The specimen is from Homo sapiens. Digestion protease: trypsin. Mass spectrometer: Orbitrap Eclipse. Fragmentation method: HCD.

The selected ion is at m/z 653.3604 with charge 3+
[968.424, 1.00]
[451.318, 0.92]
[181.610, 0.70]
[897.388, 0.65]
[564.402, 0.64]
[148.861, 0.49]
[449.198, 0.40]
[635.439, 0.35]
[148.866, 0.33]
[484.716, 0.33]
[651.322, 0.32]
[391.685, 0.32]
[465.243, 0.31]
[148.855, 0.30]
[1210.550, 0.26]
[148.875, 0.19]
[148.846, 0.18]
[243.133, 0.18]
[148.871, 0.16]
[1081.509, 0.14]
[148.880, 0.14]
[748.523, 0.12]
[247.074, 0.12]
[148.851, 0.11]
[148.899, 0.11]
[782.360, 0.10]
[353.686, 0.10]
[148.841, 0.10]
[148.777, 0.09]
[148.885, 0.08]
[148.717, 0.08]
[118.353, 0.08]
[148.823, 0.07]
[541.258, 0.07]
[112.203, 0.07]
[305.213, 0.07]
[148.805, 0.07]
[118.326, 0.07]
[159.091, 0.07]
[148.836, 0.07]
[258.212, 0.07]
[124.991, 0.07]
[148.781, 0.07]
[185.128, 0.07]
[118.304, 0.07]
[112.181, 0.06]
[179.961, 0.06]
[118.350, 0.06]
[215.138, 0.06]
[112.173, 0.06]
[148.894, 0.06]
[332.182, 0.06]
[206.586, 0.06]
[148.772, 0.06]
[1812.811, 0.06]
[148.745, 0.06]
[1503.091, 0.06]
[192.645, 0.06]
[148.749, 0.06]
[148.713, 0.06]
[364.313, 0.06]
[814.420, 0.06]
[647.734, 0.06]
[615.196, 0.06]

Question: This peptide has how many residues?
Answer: 11 residues long.

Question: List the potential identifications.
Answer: (tmtpro)-C(cam)WMDALELALK(tmtpro) 99%

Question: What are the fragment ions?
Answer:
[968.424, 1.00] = b5
[451.318, 0.92] = y1
[181.610, 0.70] = ?
[897.388, 0.65] = b4
[564.402, 0.64] = y2
[148.861, 0.49] = ?
[449.198, 0.40] = ?
[635.439, 0.35] = y3
[148.866, 0.33] = ?
[484.716, 0.33] = ?
[651.322, 0.32] = b2
[391.685, 0.32] = ?
[465.243, 0.31] = b1
[148.855, 0.30] = ?
[1210.550, 0.26] = b7
[148.875, 0.19] = ?
[148.846, 0.18] = ?
[243.133, 0.18] = int LE
[148.871, 0.16] = ?
[1081.509, 0.14] = b6
[148.880, 0.14] = ?
[748.523, 0.12] = y4
[247.074, 0.12] = int MD
[148.851, 0.11] = ?
[148.899, 0.11] = ?
[782.360, 0.10] = b3
[353.686, 0.10] = ?
[148.841, 0.10] = ?
[148.777, 0.09] = ?
[148.885, 0.08] = ?
[148.717, 0.08] = ?
[118.353, 0.08] = ?
[148.823, 0.07] = ?
[541.258, 0.07] = ?
[112.203, 0.07] = ?
[305.213, 0.07] = whole tag
[148.805, 0.07] = ?
[118.326, 0.07] = ?
[159.091, 0.07] = imm(W)
[148.836, 0.07] = ?
[258.212, 0.07] = ?
[124.991, 0.07] = ?
[148.781, 0.07] = ?
[185.128, 0.07] = int AL
[118.304, 0.07] = ?
[112.181, 0.06] = ?
[179.961, 0.06] = ?
[118.350, 0.06] = ?
[215.138, 0.06] = int LE-CO
[112.173, 0.06] = ?
[148.894, 0.06] = ?
[332.182, 0.06] = ?
[206.586, 0.06] = ?
[148.772, 0.06] = ?
[1812.811, 0.06] = ?
[148.745, 0.06] = ?
[1503.091, 0.06] = ?
[192.645, 0.06] = ?
[148.749, 0.06] = ?
[148.713, 0.06] = ?
[364.313, 0.06] = ?
[814.420, 0.06] = ?
[647.734, 0.06] = ?
[615.196, 0.06] = ?

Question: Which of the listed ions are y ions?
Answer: y1, y2, y3 and y4.

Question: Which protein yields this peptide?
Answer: Oxysterol-binding protein-related protein 8 (OSBPL8, Q9BZF1), residues 255 to 265.

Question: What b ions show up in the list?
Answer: b1, b2, b3, b4, b5, b6 and b7.

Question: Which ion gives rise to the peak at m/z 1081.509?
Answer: m/z 1081.509 corresponds to b6, i.e. the first 6 residues (CWMDAL), charge 1+.